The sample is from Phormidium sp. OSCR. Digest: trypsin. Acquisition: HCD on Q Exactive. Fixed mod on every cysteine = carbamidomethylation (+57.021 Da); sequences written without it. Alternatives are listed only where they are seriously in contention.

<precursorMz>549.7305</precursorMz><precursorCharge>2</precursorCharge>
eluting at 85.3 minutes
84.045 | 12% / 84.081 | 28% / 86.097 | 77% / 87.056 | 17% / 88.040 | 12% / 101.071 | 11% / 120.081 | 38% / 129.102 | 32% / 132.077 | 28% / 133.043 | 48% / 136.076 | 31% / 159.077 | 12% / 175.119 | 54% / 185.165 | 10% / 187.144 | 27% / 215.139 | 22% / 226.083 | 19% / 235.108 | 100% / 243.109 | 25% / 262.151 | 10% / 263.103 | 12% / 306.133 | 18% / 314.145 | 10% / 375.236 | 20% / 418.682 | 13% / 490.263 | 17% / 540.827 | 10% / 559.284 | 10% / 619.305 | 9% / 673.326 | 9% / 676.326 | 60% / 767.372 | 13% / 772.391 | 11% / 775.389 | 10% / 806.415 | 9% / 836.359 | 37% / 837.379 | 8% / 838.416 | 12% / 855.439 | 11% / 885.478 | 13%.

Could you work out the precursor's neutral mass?
Take the m/z, subtract 1.00728, multiply what remains by 2, and you get 1097.446 Da.

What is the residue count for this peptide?
It has 9 residues.

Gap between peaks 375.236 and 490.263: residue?
Peak-to-peak difference 115.027; matches aspartate (D), residue mass 115.027.

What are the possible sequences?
{"DFCGEDLSR": "secure, 99%"}

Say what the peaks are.
235.108 = a2; 86.097 = imm. L/I; 676.326 = y6; 175.119 = y1; 133.043 = imm. C(cam); 120.081 = imm. F; 836.359 = y7; 375.236 = y3; 490.263 = y4; 418.682 = y7^2; 88.040 = a1; 263.103 = b2; 84.045 = imm. E-H2O; 262.151 = y2; 619.305 = y5